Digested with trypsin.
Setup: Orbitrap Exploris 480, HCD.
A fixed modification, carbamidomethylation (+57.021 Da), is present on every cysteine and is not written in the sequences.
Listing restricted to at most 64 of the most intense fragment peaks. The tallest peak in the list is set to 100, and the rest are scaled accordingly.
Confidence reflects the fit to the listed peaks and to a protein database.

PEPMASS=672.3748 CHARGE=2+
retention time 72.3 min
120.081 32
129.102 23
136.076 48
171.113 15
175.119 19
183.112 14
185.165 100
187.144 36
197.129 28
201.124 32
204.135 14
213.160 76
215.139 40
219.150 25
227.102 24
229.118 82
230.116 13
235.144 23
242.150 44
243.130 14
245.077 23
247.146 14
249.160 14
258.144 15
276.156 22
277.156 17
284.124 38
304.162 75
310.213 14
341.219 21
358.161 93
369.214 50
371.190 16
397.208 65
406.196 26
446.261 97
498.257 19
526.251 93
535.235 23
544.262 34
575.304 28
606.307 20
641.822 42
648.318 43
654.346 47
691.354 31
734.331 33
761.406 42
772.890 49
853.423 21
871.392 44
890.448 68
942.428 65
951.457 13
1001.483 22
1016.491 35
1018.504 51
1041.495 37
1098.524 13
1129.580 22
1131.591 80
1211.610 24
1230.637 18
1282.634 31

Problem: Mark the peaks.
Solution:
* 204.14 = y2 +GK
* 406.20 = y4 +SD
* 535.24 = y5 +E
* 648.32 = y6 +L
* 761.41 = y7 +I
* 890.45 = y8 +E
* 1018.50 = y9 +Q
* 1131.59 = y10 +L
* 213.16 = b2 +LV
* 129.10 = y1-H2O
* 1001.48 = y9-NH3
* 185.17 = a2
* 341.22 = internal VLQ
* 371.19 = internal LQE

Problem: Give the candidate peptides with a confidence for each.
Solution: LVLQEILESDGK
Posterior probability: 99%

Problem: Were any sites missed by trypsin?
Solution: Missed sites: 0.

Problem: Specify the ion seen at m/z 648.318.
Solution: m/z 648.318 is due to y6, that is, the last 6 residues (LESDGK), charge 1+.

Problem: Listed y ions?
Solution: y2, y4, y5, y6, y7, y8, y9 and y10.